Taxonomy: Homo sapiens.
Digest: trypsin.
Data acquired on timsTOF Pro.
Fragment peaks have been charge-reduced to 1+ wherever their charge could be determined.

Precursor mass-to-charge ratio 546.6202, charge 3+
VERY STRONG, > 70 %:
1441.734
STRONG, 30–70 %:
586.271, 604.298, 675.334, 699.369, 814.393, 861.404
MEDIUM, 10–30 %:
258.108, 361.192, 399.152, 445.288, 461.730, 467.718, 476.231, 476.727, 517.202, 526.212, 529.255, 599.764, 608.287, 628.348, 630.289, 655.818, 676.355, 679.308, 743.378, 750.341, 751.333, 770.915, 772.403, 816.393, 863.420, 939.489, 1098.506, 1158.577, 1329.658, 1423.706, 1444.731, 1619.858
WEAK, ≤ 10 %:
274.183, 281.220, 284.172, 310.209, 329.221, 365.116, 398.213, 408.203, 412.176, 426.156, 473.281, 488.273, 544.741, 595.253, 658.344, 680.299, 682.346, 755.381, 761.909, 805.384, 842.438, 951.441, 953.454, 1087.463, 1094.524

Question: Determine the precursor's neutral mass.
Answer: 1636.839 Da, i.e. (m/z − 1.00728) × 3.

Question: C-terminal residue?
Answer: Lysine (K)

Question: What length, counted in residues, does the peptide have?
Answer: 14 residues long.

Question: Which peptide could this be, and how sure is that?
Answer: PVILTYHDIGMNHK - near certain

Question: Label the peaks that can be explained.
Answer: 284.172 (y_2), 398.213 (y_3), 529.255 (y_4), 586.271 (y_5), 699.369 (y_6), 814.393 (y_7), 951.441 (y_8), 476.231 (y_8^2+), 608.287 (y_10^2+), 1441.734 (y_12), 770.915 (y_13^2+), 310.209 (b_3), 939.489 (b_8), 682.346 (y_6-17), 467.718 (y_8-17^2+), 599.764 (y_10-17^2+), 655.818 (y_11-18^2+), 1423.706 (y_12-18), 761.909 (y_13-18^2+), 517.202 (int TYHD)